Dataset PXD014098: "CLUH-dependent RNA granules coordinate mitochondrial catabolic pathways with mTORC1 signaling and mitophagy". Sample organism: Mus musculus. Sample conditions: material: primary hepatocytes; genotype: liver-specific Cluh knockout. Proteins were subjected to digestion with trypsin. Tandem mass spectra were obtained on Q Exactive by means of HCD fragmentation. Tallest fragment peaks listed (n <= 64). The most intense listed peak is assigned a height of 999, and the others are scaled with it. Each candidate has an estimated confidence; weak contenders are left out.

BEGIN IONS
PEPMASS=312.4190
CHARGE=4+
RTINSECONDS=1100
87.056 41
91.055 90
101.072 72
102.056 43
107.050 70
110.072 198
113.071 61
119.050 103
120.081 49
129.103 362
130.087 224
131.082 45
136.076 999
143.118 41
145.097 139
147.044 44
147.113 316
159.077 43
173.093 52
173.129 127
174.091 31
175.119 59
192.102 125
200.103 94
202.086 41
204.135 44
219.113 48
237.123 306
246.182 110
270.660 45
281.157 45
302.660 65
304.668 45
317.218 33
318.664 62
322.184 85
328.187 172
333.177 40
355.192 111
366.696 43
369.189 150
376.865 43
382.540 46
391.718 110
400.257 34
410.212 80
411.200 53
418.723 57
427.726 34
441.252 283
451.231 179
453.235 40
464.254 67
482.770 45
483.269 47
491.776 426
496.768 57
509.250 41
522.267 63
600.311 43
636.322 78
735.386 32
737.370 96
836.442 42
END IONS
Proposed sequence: TYTVRNEHVK (confidence 0.99)
Modifications: none
Chemical formula: C54H87N17O17
Calculated monoisotopic mass: 1245.6466 Da
Explained intensity: 56%
Protein: Amine oxidase [flavin-containing] A (Maoa, Q64133)
Protein positions: 52-61
Precursor neutral mass: 1245.647 Da
Residues the ladder does not order: R5-N6, E7-H8
Interpreted peaks: 87.06 imm. N, 102.06 imm. E, 110.07 imm. H, 129.10 y1-H2O, 130.09 y1-NH3, 136.08 imm. Y, 147.11 y1, 237.12 a2, 246.18 y2, 302.66 b5-NH3^2, 328.19 y8^3, 382.54 y9^3, 391.72 y6^2, 441.25 y7^2, 482.77 y8-H2O^2, 483.27 y8-H2O^2 M+1, 491.78 y8^2, 735.39 b6